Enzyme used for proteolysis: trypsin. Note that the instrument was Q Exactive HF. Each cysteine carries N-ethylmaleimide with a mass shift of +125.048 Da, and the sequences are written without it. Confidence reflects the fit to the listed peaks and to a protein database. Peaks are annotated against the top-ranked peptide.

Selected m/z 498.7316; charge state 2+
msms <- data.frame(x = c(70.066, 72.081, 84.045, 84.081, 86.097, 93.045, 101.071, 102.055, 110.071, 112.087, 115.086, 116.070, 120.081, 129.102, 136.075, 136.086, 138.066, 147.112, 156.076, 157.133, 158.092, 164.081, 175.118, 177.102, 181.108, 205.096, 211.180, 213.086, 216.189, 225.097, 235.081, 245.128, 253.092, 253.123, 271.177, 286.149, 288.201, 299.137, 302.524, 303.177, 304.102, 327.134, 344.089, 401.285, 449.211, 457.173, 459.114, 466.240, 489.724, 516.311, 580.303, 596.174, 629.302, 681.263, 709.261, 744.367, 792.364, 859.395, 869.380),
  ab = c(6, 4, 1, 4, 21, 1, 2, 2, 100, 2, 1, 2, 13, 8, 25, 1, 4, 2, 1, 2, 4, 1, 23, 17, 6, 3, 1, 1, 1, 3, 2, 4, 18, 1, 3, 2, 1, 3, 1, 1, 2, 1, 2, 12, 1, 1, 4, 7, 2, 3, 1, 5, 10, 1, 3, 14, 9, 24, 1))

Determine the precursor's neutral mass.
By the relation M = (m/z − 1.00728) × 2, M is 995.449 Da.

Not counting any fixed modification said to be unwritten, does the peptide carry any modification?
No, none.

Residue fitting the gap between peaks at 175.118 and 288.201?
The residue matching the gap of 113.083 is leucine or isoleucine (L/I), residue mass 113.084.

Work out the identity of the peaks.
86.10 imm(L/I)
110.07 imm(H)
112.09 imm(R-NH3)
158.09 y1-NH3
175.12 y1
225.10 a2
235.08 b2-H2O
253.09 b2
271.18 y2-NH3
288.20 y2
344.09 internal DC
401.29 y3
457.17 internal CDL
459.11 internal DCD
489.72 precursor-H2O^2+
516.31 y4
596.17 b4
681.26 a5
709.26 b5
744.37 y5
859.40 y6

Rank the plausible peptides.
HDCDLLR
Confidence: confident, 99%